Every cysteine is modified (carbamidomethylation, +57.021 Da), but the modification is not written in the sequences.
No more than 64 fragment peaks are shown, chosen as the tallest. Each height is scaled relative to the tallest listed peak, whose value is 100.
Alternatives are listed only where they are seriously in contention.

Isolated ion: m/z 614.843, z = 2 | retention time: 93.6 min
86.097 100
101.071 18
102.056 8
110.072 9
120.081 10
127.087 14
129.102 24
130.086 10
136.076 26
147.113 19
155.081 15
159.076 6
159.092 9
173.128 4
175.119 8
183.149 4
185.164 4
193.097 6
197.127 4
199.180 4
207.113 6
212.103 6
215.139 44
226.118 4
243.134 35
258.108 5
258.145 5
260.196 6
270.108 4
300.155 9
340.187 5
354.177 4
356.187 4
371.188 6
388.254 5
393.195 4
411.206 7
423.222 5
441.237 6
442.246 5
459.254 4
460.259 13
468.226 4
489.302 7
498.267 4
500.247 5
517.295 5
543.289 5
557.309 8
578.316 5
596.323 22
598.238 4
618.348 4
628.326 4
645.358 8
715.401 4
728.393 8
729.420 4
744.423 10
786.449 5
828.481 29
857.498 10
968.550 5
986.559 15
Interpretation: LEQ(deam)LVQEQLK (prob. 0.99)
Modifications: deamidation on Q3
Calculated monoisotopic mass: 1227.6711 Da
Backbone bonds with an ion: 8 of 9
Protein: Bcl-2-like protein 12 (BCL2L12, Q9HB09)
Position in protein: 98-107
Observed mass: 1227.671 Da
Order taken from the database: L1-E2
Peak labels: 86.097 immonium L/I | 101.071 immonium Q | 102.056 immonium E | 129.102 y1-H2O+ | 130.086 y1-NH3+ | 147.113 y1+ | 215.139 a2+ | 243.134 b2+ | 258.108 internal QE | 260.196 y2+ | 388.254 y3+ | 468.226 b4-NH3+ | 517.295 y4+ | 628.326 y5-NH3+ | 645.358 y5+ | 744.423 y6+ | 857.498 y7+ | 968.550 y8-H2O+ | 986.559 y8+
Another precursor seems to contribute: IEGTPLETIQK (2+), giving 300.155 b3+ | 489.302 y4+ | 618.348 y5+ | 828.481 y7+

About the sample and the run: In terms of species, the sample is from Homo sapiens. The sample: material: cell line; strain: OVKATE. Proteins were proteolysed with trypsin. Peptides were fragmented with HCD.